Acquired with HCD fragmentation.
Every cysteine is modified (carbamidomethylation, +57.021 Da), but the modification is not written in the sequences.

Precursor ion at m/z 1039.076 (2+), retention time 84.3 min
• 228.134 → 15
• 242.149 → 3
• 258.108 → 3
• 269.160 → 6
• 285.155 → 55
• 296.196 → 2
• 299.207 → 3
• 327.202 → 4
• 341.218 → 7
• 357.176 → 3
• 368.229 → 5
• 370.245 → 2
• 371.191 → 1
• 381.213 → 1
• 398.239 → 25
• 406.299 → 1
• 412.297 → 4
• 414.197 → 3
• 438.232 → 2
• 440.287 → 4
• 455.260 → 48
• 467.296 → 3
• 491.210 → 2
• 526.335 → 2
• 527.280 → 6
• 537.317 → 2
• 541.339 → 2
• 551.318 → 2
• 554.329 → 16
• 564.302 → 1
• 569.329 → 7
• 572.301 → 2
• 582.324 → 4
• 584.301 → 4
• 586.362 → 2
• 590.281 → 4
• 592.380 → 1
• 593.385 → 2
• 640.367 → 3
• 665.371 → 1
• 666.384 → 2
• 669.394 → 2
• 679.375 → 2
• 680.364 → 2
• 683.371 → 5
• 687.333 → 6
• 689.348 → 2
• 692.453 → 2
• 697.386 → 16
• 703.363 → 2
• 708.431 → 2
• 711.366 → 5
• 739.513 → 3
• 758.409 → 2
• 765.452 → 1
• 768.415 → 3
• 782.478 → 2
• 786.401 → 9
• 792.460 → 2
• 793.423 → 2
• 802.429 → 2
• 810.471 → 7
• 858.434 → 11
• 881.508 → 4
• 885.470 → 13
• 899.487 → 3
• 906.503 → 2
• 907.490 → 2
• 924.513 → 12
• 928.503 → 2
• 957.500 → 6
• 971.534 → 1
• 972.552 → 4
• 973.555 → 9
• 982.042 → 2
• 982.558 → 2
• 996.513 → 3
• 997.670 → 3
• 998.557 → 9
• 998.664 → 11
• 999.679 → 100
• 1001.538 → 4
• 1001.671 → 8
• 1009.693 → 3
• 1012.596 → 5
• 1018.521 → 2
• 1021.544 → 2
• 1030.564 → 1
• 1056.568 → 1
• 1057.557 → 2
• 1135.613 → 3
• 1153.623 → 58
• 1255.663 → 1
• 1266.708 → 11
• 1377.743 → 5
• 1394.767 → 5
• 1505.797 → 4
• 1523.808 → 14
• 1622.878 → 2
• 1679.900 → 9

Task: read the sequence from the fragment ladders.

With m/z 1039.076 and charge 2+, the precursor has a neutral mass of 2076.137 Da.

y ladder, read from the C-terminal end, beginning with water plus a proton (19.018):
y2 269.160: +250.142 = possibly H + L/I
y3 368.229: +99.069 = V
y4 467.296: +99.067 = V
y5 582.324: +115.028 = D
y6 711.366: +129.042 = E
y7 858.434: +147.068 = F
y8 957.500: +99.066 = V
y9 1056.568: +99.068 = V
y10 1153.623: +97.055 = P
y11 1266.708: +113.085 = L/I
y12 1394.767: +128.059 = Q
y13 1523.808: +129.041 = E
y14 1622.878: +99.070 = V
y15 1679.900: +57.022 = G
From the last y ion to the whole peptide (MH+): 397.24 = a gap, not read here

b ladder, read from the N-terminal end, beginning with a proton (1.007):
b2 228.134: +227.127 = possibly A + R, or L/I + N, or Q + V
b3 285.155: +57.021 = G
b4 398.239: +113.084 = L/I
b5 455.260: +57.021 = G
b6 554.329: +99.069 = V
b7 683.371: +129.042 = E
b9 924.513: +241.142 = possibly L/I + Q

Together the steps give <gap 227.127>GLGVEQLPVVFEDVV<gap 250.142>, with each open stretch written as its mass. Each L may be isoleucine.

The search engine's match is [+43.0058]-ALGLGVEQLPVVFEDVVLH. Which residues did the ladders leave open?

227.127 Da is [+43.0058]-AL, whose residues add up to 227.127.
250.142 Da is LH, whose residues add up to 250.143.
The whole peptide comes to 2076.126 Da, against 2076.137 measured.

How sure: probable
Peak annotations:
- y10, 1153.623
- b3, 285.155
- b5, 455.260
- b4, 398.239
- b6, 554.329
- b2, 228.134
- y13, 1523.808
- b9, 924.513
- y7, 858.434
- y11, 1266.708
- y15, 1679.900
- LGLG internal, 341.218
- PVVFED internal, 687.333
- y2, 269.160
- y8, 957.500
- y12-NH3, 1377.743
- y12, 1394.767
- b7, 683.371
- y3, 368.229
- y6, 711.366
- y5, 582.324
- GLGV internal, 327.202
- y13-H2O, 1505.797
- y4, 467.296
- EQ internal, 258.108
- VEQ internal, 357.176
- QL internal, 242.149
- GVEQ internal, 414.197
- y10-H2O, 1135.613
- b8-H2O, 793.423
- b9-NH3, 907.490
- a4, 370.245
- y14, 1622.878
- PVV internal, 296.196
- a6, 526.335
- y18++, 982.042
- VFED internal, 491.210
- b9-H2O, 906.503
- y9, 1056.568
- parent-NH3++, 1030.564
- EQL internal, 371.191